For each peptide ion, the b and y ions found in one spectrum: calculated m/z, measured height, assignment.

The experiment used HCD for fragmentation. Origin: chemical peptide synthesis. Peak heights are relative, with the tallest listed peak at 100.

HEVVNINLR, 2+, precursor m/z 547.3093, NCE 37
175.119   32 = y1
267.109   79 = b2
288.203   5 = y2
366.177   17 = b3
402.246   8 = y3
465.246   5 = b4
515.330   8 = y4
579.289   5 = b5
629.373   26 = y5
692.373   3 = b6
728.441   50 = y6
806.416   2 = b7
827.510   100 = y7
956.552   76 = y8

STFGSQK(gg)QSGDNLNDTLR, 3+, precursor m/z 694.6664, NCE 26
175.119   10 = y1
189.087   32 = b2
288.203   5 = y2
336.155   2 = b3
366.206   2 = y6 2+
389.251   15 = y3
393.177   10 = b4
423.227   2 = y7 2+
480.209   3 = b5
489.736   2 = b8 2+
504.278   19 = y4
533.252   2 = b9 2+
552.768   7 = y10 2+
608.267   7 = b6
616.797   8 = y11 2+
618.321   80 = y5
676.297   7 = b12 2+
731.405   28 = y6
732.839   6 = b13 2+
737.866   26 = y12 2+
801.895   10 = y13 2+
845.411   44 = y14 2+
850.405   7 = b7
873.922   74 = y15 2+
947.456   100 = y16 2+
960.474   15 = y8
978.464   6 = b8
1017.496   31 = y9
1065.496   3 = b9
1104.528   43 = y10
1232.587   14 = y11
1237.544   2 = b11

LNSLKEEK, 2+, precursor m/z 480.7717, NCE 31
147.113   100 = y1
228.134   48 = b2
276.155   27 = y2
315.166   22 = b3
405.198   18 = y3
424.230   49 = y7 2+
533.293   24 = y4
646.377   15 = y5
685.388   7 = b6
733.409   96 = y6
814.430   7 = b7
847.452   55 = y7

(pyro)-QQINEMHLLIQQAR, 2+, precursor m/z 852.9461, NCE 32
175.119   22 = y1
240.098   23 = b2
246.156   9 = y2
353.182   16 = b3
374.215   16 = y3
467.225   26 = b4
489.796   30 = y8 2+
502.273   53 = y4
555.316   10 = y9 2+
596.267   76 = b5
615.357   55 = y5
619.837   5 = y10 2+
676.859   18 = y11 2+
727.308   4 = b6
728.441   100 = y6
733.401   12 = y12 2+
841.525   91 = y7
864.367   49 = b7
977.451   31 = b8
978.584   84 = y8
1090.535   25 = b9
1109.625   44 = y9
1203.619   13 = b10
1238.667   17 = y10
1331.678   3 = b11
1352.710   16 = y11
1459.736   2 = b12
1530.773   3 = b13

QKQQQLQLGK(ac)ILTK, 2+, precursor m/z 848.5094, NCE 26
147.113   11 = y1
248.160   96 = y2
257.161   18 = b2
361.245   87 = y3
385.219   50 = b3
474.329   58 = y4
513.278   16 = b4
611.849   15 = b10 2+
641.337   14 = b5
644.434   12 = y5
701.456   100 = y6
720.433   13 = y12 2+
754.421   29 = b6
775.457   35 = b13 2+
784.480   75 = y13 2+
814.540   77 = y7
942.598   100 = y8
995.563   37 = b8
1052.585   13 = b9
1055.682   92 = y9
1183.741   71 = y10
1311.799   88 = y11
1335.774   36 = b11
1439.858   74 = y12
1448.858   14 = b12

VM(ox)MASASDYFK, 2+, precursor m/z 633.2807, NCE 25
147.113   4 = y1
247.111   49 = b2
294.181   5 = y2
378.152   17 = b3
449.189   8 = b4
457.245   6 = y3
510.229   1 = y9 2+
572.271   2 = y4
583.746   20 = y10 2+
607.258   1 = b6
659.304   8 = y5
730.341   10 = y6
817.373   33 = y7
888.410   38 = y8
1019.450   100 = y9
1166.486   4 = y10

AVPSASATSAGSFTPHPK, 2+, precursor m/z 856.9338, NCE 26
171.113   1 = b2
244.166   5 = y2
426.235   2 = b5
478.277   3 = y4
513.267   2 = b6
579.325   3 = y5
584.304   1 = b7
679.839   1 = y14 2+
685.352   1 = b8
771.881   100 = y16 2+
772.384   69 = b9
813.425   2 = y7
821.415   1 = y17 2+
843.421   1 = b10
870.447   6 = y8
941.484   4 = y9
1028.516   5 = y10
1129.564   6 = y11
1200.601   3 = y12
1287.633   4 = y13
1469.702   1 = b16
1542.755   1 = y16